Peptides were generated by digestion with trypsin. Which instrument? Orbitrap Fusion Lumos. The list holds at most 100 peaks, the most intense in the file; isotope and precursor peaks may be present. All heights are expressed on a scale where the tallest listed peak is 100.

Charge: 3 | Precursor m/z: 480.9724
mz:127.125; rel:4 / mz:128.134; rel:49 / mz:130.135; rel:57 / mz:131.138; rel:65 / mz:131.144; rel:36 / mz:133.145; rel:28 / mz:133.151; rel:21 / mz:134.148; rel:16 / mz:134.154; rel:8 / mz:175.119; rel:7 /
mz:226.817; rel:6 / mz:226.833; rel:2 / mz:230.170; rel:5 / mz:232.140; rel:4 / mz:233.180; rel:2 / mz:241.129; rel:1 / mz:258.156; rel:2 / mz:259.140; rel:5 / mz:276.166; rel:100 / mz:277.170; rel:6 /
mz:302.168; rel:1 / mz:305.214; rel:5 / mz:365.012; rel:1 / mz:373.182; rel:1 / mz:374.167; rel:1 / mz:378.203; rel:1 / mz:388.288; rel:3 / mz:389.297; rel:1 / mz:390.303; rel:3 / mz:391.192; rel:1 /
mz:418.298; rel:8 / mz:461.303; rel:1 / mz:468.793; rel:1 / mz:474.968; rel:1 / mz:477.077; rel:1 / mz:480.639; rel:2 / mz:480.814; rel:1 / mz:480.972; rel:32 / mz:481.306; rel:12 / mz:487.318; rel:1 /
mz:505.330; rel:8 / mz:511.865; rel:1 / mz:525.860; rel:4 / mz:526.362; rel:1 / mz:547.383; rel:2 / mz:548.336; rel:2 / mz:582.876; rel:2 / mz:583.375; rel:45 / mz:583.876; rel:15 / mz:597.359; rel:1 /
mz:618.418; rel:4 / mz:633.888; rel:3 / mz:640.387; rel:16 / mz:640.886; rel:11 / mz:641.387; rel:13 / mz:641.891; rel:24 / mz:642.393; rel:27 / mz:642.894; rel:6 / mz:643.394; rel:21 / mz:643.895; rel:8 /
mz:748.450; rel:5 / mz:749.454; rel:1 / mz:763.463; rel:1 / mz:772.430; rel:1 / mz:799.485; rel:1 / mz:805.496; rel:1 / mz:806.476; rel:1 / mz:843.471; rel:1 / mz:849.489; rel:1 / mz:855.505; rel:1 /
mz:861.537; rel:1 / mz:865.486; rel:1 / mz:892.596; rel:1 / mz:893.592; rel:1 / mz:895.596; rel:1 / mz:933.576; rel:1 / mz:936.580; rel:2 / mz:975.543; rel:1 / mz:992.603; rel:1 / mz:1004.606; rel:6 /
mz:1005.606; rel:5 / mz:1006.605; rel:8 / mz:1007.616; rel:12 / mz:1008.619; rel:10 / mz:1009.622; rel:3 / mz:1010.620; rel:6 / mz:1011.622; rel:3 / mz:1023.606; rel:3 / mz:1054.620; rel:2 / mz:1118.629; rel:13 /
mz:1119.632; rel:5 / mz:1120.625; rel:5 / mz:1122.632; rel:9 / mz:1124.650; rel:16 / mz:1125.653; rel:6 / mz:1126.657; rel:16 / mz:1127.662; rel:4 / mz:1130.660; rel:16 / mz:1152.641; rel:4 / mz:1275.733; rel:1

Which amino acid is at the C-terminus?
The residue is arginine (R).

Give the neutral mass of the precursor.
1439.895 Da; that is (m/z − 1.00728) times 3.

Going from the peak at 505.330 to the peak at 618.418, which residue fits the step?
That is a gap of 113.088, so it matches leucine or isoleucine (L/I) (residue mass 113.084).

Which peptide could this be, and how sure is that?
1. (tmtpro)-ISIK(tmtpro)DTR | high

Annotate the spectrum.
175.119 y1+
276.166 y2+
391.192 y3+
936.580 y5+
468.793 y5++
1023.606 y6+
418.298 b1+
505.330 b2+
618.418 b3+
525.860 b4++
583.375 b5++
258.156 y2-H2O+
259.140 y2-NH3+
373.182 y3-H2O+
374.167 y3-NH3+
806.476 y4-NH3+
487.318 b2-H2O+
390.303 a1+
474.968 p-H2O+++
480.972 p+++
548.336 int(K(tmtpro)D)
748.450 int(SIK(tmtpro)D)
305.214 tag ion
127.125 reporter ion
128.134 reporter ion
130.135 reporter ion
131.138 reporter ion
131.144 reporter ion
133.145 reporter ion
133.151 reporter ion
134.148 reporter ion
134.154 reporter ion
277.170 y2+ 13C
481.306 p+++ 13C
526.362 b4++ 13C
583.876 b5++ 13C
749.454 int(SIK(tmtpro)D) 13C

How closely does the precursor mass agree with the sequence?
A theoretical m/z of 480.9725 puts the error at -0.2 ppm.

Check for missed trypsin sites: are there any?
1 skipped, after K4.

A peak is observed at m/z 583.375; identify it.
The peak at m/z 583.375 comes from b5++, that is, the first 5 residues (ISIKD), charge 2+.

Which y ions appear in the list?
y1, y2, y3, y5 and y6.